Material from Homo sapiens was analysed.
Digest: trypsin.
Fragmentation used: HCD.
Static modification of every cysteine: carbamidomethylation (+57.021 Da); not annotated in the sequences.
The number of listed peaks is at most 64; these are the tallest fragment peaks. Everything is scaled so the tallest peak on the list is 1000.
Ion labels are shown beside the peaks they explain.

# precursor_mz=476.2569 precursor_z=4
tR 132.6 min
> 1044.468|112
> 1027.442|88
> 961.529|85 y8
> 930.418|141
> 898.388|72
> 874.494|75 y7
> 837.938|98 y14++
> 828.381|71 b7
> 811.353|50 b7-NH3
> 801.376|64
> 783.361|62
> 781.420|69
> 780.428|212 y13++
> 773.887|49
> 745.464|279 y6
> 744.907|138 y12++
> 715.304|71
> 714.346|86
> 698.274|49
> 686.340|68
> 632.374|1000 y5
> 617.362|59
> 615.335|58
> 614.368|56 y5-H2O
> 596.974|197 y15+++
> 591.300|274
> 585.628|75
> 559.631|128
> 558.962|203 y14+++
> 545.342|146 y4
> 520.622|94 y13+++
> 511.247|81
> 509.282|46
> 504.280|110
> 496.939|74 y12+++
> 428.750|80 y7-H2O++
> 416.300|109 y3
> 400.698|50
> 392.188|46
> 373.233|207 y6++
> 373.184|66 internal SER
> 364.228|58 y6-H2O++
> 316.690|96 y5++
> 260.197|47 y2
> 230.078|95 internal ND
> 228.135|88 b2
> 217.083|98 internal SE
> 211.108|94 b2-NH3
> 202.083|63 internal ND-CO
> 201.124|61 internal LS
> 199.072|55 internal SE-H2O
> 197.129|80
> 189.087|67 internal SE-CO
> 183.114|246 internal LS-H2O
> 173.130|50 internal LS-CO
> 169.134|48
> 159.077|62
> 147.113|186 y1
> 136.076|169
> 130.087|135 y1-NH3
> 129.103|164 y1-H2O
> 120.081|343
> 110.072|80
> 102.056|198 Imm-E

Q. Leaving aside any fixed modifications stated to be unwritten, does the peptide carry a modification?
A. Nope.

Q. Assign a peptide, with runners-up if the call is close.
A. LNDAERELSEISERLK 99%

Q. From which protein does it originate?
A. Kanadaptin (SLC4A1AP, Q9BWU0), residues 452 to 467.

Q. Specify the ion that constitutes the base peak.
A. The ion y5 accounts for m/z 632.374: the last 5 residues (SERLK), charge 1+.